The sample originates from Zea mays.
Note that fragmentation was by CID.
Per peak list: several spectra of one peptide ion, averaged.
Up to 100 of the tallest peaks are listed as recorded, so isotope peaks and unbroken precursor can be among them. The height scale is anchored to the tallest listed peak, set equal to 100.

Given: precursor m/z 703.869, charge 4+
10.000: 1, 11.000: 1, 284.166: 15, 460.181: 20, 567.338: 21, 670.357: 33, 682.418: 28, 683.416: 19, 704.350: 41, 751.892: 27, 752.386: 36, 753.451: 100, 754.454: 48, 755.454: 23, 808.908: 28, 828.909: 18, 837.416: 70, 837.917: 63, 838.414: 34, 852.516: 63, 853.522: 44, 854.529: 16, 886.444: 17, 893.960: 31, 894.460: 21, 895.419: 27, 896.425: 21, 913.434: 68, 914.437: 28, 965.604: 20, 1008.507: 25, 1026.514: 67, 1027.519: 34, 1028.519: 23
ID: EMQAKPDLIIGNYSDGN[Deamidated]LVATLLAHK
Assignment confidence: fairly high, 85%
Alternatives: another sequence or form - very low, 15%
Modifications: deamidation on N17
Elemental formula: C124H202N32O40S
Monoisotopic mass: 2811.4477 Da
Matched intensity: 93%
Bonds covered: 12 of 25
Taxon: Zea mays
Fragment assignments: y2 = 284.166 | y6 = 682.418 | y7 = 753.451 | y8 = 852.516 | y9 = 965.604 | y13 2+ = 670.357 | y14 2+ = 751.892 | y15 2+ = 808.908 | y16 2+ = 837.416 | y17 2+ = 893.960 | b4 = 460.181 | b8 = 913.434 | b9 = 1026.514 | y16-NH3 2+ = 828.909 | b8-H2O = 895.419 | b9-H2O = 1008.507 | y6 13C = 683.416 | y14 2+ 13C = 752.386 | y7 13C = 754.454 | y7 13C2 = 755.454 | y16 2+ 13C = 837.917 | y16 2+ 13C2 = 838.414 | y8 13C = 853.522 | y8 13C2 = 854.529 | y17 2+ 13C = 894.460 | b8-H2O 13C = 896.425 | b8 13C = 914.437 | b9 13C = 1027.519 | b9 13C2 = 1028.519